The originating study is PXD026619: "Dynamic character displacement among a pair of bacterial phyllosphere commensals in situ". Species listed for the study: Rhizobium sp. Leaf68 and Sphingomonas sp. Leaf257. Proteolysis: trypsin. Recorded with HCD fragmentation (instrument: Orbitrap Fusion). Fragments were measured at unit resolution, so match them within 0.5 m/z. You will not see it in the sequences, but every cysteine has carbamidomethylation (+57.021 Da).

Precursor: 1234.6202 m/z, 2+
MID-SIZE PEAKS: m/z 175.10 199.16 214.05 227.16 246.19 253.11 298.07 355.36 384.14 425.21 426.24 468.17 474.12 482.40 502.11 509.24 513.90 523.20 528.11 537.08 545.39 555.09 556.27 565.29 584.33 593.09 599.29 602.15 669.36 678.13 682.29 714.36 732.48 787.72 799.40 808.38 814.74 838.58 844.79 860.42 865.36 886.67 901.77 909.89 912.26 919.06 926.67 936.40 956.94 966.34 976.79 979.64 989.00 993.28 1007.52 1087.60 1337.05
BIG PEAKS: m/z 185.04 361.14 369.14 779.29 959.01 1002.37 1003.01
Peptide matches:
* IAIIAGEDEPLVCQDIEQIDAR (secure)
Modifications: only the fixed ones; Chemical formula: C105H174N28O38S; Error: -0.2 ppm; Explained intensity: 24%; Measured neutral mass: 2467.226 Da
Peak assignments: y1+ (175.10); y2+ (246.19); y3+ (361.14); y4+ (474.12); y5+ (602.15); y9+ (1087.60); y13++ (779.29); b2+ (185.04); b3+ (298.07); b5+ (482.40); b9+ (912.26); y5-H2O+ (584.33); y6-NH3+ (714.36)